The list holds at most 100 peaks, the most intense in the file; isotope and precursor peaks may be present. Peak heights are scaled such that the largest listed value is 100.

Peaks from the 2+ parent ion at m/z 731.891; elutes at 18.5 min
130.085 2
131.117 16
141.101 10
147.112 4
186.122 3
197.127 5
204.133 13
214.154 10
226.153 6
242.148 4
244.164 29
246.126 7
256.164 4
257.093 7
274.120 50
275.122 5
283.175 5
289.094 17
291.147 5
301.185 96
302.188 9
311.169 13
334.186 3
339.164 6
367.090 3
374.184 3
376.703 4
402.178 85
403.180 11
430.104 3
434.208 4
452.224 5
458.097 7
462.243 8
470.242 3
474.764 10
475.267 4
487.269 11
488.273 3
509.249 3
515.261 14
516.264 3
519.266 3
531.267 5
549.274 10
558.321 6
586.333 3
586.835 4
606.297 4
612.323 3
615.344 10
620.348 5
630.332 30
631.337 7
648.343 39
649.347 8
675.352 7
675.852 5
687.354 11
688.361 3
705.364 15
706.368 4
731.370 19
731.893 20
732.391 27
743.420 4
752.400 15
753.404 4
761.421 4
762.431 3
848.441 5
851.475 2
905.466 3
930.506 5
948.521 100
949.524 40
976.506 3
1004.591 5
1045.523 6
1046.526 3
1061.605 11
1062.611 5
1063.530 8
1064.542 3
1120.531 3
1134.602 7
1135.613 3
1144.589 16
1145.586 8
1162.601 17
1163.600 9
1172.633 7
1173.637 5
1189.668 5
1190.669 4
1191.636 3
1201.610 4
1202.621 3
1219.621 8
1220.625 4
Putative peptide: unidentified

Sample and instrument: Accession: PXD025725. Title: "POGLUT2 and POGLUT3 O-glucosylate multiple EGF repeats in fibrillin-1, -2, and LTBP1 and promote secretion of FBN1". This one is from Homo sapiens. The study maps O-glucosylation of EGF repeats on fibrillin-1, fibrillin-2 and LTBP1 by the O-glucosyltransferases POGLUT2 and POGLUT3. Endogenous FBN1 immunoprecipitated from primary dermal fibroblast medium and recombinant protein fragments expressed in wild-type or POGLUT2/3 double-knockout HEK293T cells were digested and analysed by LC-MS/MS to find and quantify modified peptides. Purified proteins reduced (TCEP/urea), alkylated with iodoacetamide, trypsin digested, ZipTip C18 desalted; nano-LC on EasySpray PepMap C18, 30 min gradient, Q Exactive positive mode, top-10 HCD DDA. Conditions of this sample: strain: HEK293T; material: recombinant protein purified from conditioned medium; genotype: wild type; protein: LTBP1. The peptides come from proteins digested with trypsin. Data were collected with HCD fragmentation on Q Exactive.